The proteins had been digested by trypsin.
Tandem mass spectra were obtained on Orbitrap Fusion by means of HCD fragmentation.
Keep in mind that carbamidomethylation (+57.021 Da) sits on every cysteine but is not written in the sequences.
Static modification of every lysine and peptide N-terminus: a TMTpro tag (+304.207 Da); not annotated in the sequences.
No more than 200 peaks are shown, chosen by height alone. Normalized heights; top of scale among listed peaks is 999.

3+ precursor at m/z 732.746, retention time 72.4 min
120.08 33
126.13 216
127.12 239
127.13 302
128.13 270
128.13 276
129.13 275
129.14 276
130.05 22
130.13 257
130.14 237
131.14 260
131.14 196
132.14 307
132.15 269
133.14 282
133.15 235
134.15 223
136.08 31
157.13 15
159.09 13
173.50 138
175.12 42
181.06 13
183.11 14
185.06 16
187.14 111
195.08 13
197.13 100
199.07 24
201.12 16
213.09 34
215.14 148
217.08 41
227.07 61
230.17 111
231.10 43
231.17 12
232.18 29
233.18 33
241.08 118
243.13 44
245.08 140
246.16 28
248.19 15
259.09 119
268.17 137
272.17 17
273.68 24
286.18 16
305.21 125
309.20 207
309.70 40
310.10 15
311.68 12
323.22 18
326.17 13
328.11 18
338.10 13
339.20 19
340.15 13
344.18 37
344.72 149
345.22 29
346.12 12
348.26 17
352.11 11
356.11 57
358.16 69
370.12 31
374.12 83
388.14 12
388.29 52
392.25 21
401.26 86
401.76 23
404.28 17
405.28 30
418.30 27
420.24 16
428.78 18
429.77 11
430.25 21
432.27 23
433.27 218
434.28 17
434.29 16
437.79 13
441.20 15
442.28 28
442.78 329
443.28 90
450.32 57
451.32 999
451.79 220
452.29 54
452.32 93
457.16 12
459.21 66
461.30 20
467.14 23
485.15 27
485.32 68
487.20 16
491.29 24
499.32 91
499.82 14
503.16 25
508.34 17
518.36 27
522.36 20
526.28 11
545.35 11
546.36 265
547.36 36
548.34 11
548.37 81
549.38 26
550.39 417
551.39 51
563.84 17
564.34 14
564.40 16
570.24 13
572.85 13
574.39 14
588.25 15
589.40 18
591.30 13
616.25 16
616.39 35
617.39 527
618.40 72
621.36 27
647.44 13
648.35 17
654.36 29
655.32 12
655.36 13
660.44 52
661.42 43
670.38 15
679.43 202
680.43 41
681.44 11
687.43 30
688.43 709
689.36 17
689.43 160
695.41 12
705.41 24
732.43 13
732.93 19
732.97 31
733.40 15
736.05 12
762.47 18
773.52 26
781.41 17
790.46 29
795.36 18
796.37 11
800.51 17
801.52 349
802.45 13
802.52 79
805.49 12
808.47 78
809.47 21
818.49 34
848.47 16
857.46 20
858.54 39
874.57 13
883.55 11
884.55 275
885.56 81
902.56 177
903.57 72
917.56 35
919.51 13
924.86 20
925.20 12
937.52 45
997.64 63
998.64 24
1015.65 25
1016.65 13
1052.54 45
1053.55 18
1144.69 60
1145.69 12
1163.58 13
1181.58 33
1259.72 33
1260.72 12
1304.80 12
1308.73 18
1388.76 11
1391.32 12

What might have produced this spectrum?
QLAALTLEDEEEVK, confident, 99%

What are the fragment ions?
- 126.13: reporter
- 127.12: reporter
- 127.13: reporter
- 128.13: reporter
- 128.13: reporter
- 129.13: reporter
- 129.14: reporter
- 130.13: reporter
- 130.14: reporter
- 131.14: reporter
- 131.14: reporter
- 132.14: reporter
- 132.15: reporter
- 133.14: reporter
- 133.15: reporter
- 134.15: reporter
- 187.14: int. LT-CO
- 197.13: int. LT-H2O
- 215.14: int. LT
- 217.08: int. ED-CO
- 227.07: int. ED-H2O
- 231.10: int. EE-CO
- 241.08: int. EE-H2O
- 243.13: int. LE
- 245.08: int. ED
- 259.09: int. EE
- 268.17: int. ALT-H2O
- 286.18: int. ALT
- 305.21: cleaved tag
- 326.17: int. TLE-H2O
- 340.15: int. LED-H2O
- 344.18: int. TLE
- 356.11: int. EDE-H2O
- 358.16: int. LED
- 370.12: int. EEE-H2O
- 374.12: int. EDE
- 388.14: int. EEE
- 405.28: a1
- 433.27: b1
- 434.28: b1+i
- 434.29: y1-NH3
- 451.32: y1
- 452.32: y1+i
- 459.21: int. TLED
- 487.20: int. LEDE
- 503.16: int. EDEE
- 518.36: a2
- 546.36: b2
- 547.36: b2+i
- 550.39: y2
- 551.39: y2+i
- 589.40: a3
- 617.39: b3
- 618.40: b3+i
- 660.44: a4
- 661.42: y3-H2O
- 679.43: y3
- 680.43: y3+i
- 681.44: y3+2i
- 688.43: b4
- 689.36: y9-H2O^2
- 689.43: b4+i
- 773.52: a5
- 790.46: y4-H2O
- 801.52: b5
- 802.52: b5+i
- 808.47: y4
- 809.47: y4+i
- 874.57: a6
- 884.55: b6-H2O
- 885.56: b6-H2O+i
- 902.56: b6
- 903.57: b6+i
- 919.51: y5-H2O
- 937.52: y5
- 997.64: b7-H2O
- 998.64: b7-H2O+i
- 1015.65: b7
- 1016.65: b7+i
- 1052.54: y6
- 1053.55: y6+i
- 1144.69: b8
- 1145.69: b8+i
- 1163.58: y7-H2O
- 1181.58: y7
- 1259.72: b9
- 1260.72: b9+i
- 1388.76: b10